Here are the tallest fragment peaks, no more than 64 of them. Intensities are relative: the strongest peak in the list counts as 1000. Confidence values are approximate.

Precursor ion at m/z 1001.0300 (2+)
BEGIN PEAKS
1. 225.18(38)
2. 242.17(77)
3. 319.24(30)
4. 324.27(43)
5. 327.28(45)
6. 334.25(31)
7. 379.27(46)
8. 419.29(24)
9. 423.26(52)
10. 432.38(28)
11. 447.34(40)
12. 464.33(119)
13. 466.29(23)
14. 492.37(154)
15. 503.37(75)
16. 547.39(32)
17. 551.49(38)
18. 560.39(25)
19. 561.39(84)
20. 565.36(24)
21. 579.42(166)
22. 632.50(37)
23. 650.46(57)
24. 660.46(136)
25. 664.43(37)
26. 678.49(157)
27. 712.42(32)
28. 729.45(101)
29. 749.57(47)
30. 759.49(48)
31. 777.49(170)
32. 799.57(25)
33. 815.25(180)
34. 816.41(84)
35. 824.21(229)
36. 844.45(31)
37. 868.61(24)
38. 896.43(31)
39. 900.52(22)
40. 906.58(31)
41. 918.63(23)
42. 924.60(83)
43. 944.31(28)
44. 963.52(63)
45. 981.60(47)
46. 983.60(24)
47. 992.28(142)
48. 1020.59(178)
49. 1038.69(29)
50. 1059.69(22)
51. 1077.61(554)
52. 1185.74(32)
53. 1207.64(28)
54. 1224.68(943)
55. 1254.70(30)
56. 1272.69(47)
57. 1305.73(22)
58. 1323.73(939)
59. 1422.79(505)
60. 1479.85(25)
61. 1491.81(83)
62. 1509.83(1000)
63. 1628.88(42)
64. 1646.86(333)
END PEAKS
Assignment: IGAIHSVVFGGFSPEALSGR (prob. 99%)
Modifications: none
Molecular formula: C91H141N25O26
Calculated monoisotopic mass: 2000.0480 Da
Precursor mass error: -1.3 ppm
Intensity explained: 91%
Bond coverage: 15 of 19
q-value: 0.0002
Residues whose order the peaks leave open: I1-A3, S18-R20
What each peak is:
BEGIN PEAKS
1. 225.18(38) [b3-NH3]
2. 242.17(77) [b3]
3. 319.24(30) [y3]
4. 324.27(43) [unassigned]
5. 327.28(45) [a4]
6. 334.25(31) [unassigned]
7. 379.27(46) [unassigned]
8. 419.29(24) [unassigned]
9. 423.26(52) [unassigned]
10. 432.38(28) [y4]
11. 447.34(40) [unassigned]
12. 464.33(119) [a5]
13. 466.29(23) [unassigned]
14. 492.37(154) [b5]
15. 503.37(75) [y5]
16. 547.39(32) [unassigned]
17. 551.49(38) [a6]
18. 560.39(25) [unassigned]
19. 561.39(84) [b6-H2O]
20. 565.36(24) [unassigned]
21. 579.42(166) [b6]
22. 632.50(37) [y6]
23. 650.46(57) [a7]
24. 660.46(136) [b7-H2O]
25. 664.43(37) [unassigned]
26. 678.49(157) [b7]
27. 712.42(32) [y7-NH3]
28. 729.45(101) [y7]
29. 749.57(47) [a8]
30. 759.49(48) [b8-H2O]
31. 777.49(170) [b8]
32. 799.57(25) [unassigned]
33. 815.25(180) [y16-H2O²⁺]
34. 816.41(84) [unassigned]
35. 824.21(229) [y16²⁺]
36. 844.45(31) [unassigned]
37. 868.61(24) [unassigned]
38. 896.43(31) [unassigned]
39. 900.52(22) [unassigned]
40. 906.58(31) [b9-H2O]
41. 918.63(23) [unassigned]
42. 924.60(83) [b9]
43. 944.31(28) [unassigned]
44. 963.52(63) [y9]
45. 981.60(47) [b10]
46. 983.60(24) [unassigned]
47. 992.28(142) [precursor-H2O²⁺]
48. 1020.59(178) [y10]
49. 1038.69(29) [b11]
50. 1059.69(22) [y11-H2O]
51. 1077.61(554) [y11]
52. 1185.74(32) [b12]
53. 1207.64(28) [y12-NH3]
54. 1224.68(943) [y12]
55. 1254.70(30) [b13-H2O]
56. 1272.69(47) [b13]
57. 1305.73(22) [y13-H2O]
58. 1323.73(939) [y13]
59. 1422.79(505) [y14]
60. 1479.85(25) [unassigned]
61. 1491.81(83) [y15-H2O]
62. 1509.83(1000) [y15]
63. 1628.88(42) [y16-H2O]
64. 1646.86(333) [y16]
END PEAKS

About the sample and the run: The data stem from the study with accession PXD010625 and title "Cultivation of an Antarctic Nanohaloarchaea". Sample conditions: run type: fraction series; organism: Candidatus Nanohaloarchaeum antarcticus with Halorubrum lacusprofundi (enrichment co-culture); material: cells (whole cell protein extract); extract: SDS-PAGE gel slice, in-gel trypsin digest; fraction: gel slice 95-175 kDa. Protease for the digest: trypsin. The experiment used Orbitrap Fusion Lumos as its mass spectrometer. The fragment scans are low resolution (about ±0.5 m/z).